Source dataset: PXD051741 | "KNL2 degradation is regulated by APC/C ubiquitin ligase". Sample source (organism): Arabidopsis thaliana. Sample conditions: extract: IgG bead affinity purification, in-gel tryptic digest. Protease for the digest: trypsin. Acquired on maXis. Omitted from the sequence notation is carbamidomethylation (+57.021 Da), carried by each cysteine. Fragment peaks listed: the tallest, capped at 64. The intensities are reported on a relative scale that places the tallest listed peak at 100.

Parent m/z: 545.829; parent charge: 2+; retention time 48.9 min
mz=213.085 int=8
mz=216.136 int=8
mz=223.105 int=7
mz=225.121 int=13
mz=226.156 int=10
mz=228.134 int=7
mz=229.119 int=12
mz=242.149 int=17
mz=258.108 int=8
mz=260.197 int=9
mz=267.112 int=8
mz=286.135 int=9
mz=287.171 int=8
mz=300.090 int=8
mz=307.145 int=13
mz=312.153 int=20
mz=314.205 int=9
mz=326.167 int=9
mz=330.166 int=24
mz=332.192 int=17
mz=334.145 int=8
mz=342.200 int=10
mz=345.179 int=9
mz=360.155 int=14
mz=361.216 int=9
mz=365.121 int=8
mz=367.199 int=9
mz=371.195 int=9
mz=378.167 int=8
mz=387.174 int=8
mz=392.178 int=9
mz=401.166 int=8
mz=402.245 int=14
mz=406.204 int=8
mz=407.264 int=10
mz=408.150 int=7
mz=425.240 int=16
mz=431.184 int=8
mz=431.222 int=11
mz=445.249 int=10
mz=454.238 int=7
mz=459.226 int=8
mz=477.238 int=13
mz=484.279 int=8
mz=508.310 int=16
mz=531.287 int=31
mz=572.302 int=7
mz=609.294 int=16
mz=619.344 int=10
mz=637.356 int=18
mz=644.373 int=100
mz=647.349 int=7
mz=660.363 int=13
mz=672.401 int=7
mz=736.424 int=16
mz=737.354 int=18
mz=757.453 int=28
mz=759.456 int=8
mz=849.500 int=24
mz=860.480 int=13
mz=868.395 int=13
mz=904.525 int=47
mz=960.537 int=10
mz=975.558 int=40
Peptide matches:
- LQIVETFIK | 99%
Modified residues: none
Elemental formula: C52H87N11O14
Calculated mass: 1089.6434 Da
Share of listed intensity explained: 16%
Bonds covered: 6 of 8
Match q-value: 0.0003
Measured neutral mass: 1089.643 Da
Order taken from the database: L1-Q2, I8-K9
Assigned peaks: 849.50 = y7; 637.36 = y5; 242.15 = b2; 736.42 = y6; 508.31 = y4; 225.12 = b2-NH3; 960.54 = y8-NH3; 407.26 = y3; 619.34 = y5-H2O; 260.20 = y2